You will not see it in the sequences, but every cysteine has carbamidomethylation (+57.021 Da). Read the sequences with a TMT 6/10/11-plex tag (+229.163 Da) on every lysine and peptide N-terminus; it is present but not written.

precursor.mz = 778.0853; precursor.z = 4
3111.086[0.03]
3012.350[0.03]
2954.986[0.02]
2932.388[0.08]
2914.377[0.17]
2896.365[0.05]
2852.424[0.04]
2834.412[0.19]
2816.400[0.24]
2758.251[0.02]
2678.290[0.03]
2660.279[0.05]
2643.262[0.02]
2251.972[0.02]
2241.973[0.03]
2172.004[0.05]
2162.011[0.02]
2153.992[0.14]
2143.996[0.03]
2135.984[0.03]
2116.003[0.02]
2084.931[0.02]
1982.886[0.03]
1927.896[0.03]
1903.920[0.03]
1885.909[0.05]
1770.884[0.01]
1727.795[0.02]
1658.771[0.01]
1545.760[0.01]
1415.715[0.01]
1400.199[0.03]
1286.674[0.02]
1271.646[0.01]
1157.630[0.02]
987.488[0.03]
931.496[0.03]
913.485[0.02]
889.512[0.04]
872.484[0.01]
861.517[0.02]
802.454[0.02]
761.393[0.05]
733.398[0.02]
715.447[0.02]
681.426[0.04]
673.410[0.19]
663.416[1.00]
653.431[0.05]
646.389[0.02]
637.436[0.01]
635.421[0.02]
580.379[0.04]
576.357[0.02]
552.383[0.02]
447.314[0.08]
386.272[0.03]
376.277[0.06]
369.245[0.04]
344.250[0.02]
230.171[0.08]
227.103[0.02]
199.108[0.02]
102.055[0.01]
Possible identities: {"RPPT[Phospho]PEAQS[Phospho]EEERS[Phospho]DEEPEAK": 0.95}
PTMs: phosphorylation on T4, phosphorylation on S9 and phosphorylation on S14; Precursor error: -0.4 ppm; Bonds covered: 10 of 20; From protein: PAXIP1-associated glutamate-rich protein 1 (PAGR1, Q9BTK6)
Marked peaks:
ion	m/z
immonium E	102.055
internal-PE-CO	199.108
internal-PE	227.103
tag ion	230.171
y1	376.277
b1	386.272
y2	447.314
a3	552.383
y3	576.357
b3	580.379
b4-H3PO4	663.416
y4	673.410
a4	733.398
b4	761.393
y5	802.454
b6-H3PO4	889.512
y6-H2O	913.485
y6	931.496
b6	987.488
y9-H3PO4	1271.646
y12-H3PO4	1658.771

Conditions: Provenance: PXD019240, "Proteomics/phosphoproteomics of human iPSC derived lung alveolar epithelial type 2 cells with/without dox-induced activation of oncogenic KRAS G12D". Sample source (organism): Homo sapiens. Experimental condition: strain: iPSC line with NKX2-1 GFP and SFTPC tdTomato reporters; material: iPSC-derived alveolar epithelial type 2 cells; genotype: doxycycline-inducible KRAS G12D in AAVS1; extract: phosphopeptide enrichment; tmt mix: doxycycline vs vehicle. Digestion: trypsin. Run on Q Exactive HF-X. Charge deconvolution was applied to those fragments whose charge was readable.